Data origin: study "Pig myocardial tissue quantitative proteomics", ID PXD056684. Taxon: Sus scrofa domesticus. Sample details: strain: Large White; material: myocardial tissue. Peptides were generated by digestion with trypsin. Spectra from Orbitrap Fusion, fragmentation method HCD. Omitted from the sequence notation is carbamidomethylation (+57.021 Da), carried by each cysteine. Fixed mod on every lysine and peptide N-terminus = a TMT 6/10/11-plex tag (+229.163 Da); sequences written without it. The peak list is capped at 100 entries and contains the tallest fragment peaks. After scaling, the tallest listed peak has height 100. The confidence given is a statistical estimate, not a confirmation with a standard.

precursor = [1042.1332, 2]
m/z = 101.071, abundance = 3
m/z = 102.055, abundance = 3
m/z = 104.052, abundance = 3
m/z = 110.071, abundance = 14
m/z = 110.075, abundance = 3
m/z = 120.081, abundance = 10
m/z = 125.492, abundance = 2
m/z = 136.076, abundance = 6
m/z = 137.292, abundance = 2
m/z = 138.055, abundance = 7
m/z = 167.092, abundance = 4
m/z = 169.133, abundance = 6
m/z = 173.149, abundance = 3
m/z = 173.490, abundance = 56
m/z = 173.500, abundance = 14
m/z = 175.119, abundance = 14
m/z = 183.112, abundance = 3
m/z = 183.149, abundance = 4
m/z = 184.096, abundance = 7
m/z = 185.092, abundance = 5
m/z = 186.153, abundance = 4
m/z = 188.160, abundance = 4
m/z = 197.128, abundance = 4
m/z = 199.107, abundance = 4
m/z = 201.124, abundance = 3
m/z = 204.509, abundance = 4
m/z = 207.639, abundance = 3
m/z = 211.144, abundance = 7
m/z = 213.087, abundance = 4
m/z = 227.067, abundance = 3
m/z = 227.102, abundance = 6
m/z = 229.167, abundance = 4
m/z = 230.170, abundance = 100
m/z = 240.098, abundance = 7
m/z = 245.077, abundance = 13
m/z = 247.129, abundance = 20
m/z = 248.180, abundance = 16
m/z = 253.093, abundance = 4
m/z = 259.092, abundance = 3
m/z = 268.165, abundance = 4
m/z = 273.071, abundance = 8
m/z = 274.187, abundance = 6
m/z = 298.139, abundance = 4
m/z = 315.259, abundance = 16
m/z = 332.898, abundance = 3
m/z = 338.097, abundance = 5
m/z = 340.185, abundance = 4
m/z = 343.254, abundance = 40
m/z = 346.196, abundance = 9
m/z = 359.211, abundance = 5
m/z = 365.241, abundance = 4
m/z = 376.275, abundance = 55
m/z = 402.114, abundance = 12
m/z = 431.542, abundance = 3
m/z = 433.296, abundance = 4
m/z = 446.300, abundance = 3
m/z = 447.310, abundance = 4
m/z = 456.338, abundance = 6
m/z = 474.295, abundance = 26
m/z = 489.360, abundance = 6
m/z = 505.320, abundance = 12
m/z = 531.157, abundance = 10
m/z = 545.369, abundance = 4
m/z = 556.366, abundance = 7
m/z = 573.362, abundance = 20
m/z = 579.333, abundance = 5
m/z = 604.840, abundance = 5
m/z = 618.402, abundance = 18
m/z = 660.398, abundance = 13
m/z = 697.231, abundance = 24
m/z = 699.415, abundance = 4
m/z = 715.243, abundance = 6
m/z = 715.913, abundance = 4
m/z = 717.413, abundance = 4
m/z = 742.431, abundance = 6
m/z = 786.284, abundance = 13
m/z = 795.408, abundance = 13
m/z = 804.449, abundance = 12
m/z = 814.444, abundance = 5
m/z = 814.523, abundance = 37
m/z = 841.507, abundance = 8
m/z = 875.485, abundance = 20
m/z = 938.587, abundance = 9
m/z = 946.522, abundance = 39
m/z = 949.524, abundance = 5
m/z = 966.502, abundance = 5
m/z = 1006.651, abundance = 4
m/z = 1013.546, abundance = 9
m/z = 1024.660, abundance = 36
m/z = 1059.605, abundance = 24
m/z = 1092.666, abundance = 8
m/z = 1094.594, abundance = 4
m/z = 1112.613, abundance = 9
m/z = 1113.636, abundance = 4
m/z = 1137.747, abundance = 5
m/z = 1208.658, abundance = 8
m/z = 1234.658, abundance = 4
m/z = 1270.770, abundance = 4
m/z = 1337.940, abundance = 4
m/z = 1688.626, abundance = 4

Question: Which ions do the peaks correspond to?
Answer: y1 (376.28); y2 (505.32); y3 (618.40); y5 (814.52); y7 (1024.66); y8 (1137.75); b1 (343.25); b2 (474.30); b3 (573.36); b4 (660.40); b5 (717.41); b6 (804.45); b7 (875.49); b8 (946.52); b9 (1059.61); y7-H2O (1006.65); a1 (315.26); a2 (446.30); a3 (545.37); immonium E (102.06); immonium M (104.05); intact tag (230.17)

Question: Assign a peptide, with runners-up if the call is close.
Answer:
  LMVSGSAALPLPVLEK (0.99)

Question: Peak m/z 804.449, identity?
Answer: The peak at m/z 804.449 belongs to b6, i.e. the first 6 residues (LMVSGS), charge 1+.

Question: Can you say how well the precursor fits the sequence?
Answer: Calculation gives m/z 1042.1337, hence an error of -0.5 ppm.

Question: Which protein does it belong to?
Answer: Malonate--CoA ligase ACSF3, mitochondrial (ACSF3, A0A286ZYB0), residues 458 to 473; it is shared, with other genes numbering 26.